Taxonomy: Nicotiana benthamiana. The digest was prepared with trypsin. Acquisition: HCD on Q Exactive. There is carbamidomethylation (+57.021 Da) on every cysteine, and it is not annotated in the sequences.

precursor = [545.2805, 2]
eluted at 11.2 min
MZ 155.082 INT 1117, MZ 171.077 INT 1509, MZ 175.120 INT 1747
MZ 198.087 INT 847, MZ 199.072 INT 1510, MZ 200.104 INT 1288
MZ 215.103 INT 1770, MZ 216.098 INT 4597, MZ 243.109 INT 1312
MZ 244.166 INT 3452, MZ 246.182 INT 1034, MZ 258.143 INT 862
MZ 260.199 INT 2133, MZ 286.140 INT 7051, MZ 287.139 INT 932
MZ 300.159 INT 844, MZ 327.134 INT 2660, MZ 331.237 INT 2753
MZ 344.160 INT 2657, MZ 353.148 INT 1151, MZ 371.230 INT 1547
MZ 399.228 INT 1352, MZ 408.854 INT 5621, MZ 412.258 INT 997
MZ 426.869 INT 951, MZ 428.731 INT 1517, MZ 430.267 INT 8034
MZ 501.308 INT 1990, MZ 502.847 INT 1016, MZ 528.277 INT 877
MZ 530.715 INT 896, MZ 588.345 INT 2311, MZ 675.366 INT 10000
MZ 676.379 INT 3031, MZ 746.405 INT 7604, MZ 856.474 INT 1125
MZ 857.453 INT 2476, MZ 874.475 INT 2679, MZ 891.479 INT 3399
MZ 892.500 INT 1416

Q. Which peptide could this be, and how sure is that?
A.
  TNQASSAPSVK (confidence 99%)

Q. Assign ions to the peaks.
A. 675.366: y7+, 430.267: y4+, 746.405: y8+, 216.098: b2+, 874.475: y9+, 327.134: b3-NH3+, 344.160: b3+, 857.453: y9-NH3+, 588.345: y6+, 501.308: y5+, 428.731: y9-H2O++, 199.072: b2-NH3+, 243.109: NQ internal, 200.104: QA internal, 246.182: y2+, 412.258: y4-H2O+, 198.087: b2-H2O+

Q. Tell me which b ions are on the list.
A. b2 and b3.

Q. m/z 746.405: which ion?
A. At m/z 746.405 the ion is y8+, which denotes the last 8 residues (ASSAPSVK), charge 1+.

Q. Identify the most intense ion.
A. The peak at m/z 675.366 belongs to y7+, i.e. the last 7 residues (SSAPSVK), charge 1+.